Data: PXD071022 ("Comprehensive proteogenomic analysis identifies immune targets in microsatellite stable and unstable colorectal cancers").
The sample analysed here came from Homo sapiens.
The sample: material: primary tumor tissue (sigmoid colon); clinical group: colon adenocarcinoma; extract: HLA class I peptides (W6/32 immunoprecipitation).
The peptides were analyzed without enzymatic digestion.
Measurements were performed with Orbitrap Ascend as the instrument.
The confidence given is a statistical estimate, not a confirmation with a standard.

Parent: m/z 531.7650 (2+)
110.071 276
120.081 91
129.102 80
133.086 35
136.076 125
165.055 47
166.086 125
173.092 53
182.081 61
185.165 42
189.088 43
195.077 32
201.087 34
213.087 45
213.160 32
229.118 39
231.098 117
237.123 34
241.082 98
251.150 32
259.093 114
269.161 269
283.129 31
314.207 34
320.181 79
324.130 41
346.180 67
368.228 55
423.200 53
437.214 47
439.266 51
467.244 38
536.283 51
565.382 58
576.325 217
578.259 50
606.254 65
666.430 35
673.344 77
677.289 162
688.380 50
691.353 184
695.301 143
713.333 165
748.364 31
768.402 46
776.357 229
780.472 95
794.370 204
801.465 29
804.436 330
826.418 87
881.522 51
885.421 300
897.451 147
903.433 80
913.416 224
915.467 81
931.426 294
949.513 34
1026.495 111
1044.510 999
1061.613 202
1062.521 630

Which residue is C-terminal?
Leucine or isoleucine (L/I)

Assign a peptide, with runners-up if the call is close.
EEIDHAVHL
How sure: high, 99%

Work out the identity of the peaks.
110.071 Imm-H, 229.118 internal ID, 231.098 a2, 241.082 b2-H2O, 251.150 y2-H2O, 259.093 b2, 269.161 y2, 324.130 internal DHA, 346.180 y6^2+, 368.228 y3, 423.200 internal DHAV, 437.214 internal IDHA, 439.266 y4, 467.244 y8^2+, 576.325 y5, 606.254 b5-H2O, 673.344 y6-H2O, 677.289 b6-H2O, 691.353 y6, 695.301 b6, 776.357 b7-H2O, 794.370 b7, 804.436 y7, 903.433 a8, 913.416 b8-H2O, 915.467 y8-H2O, 931.426 b8, 1062.521 prec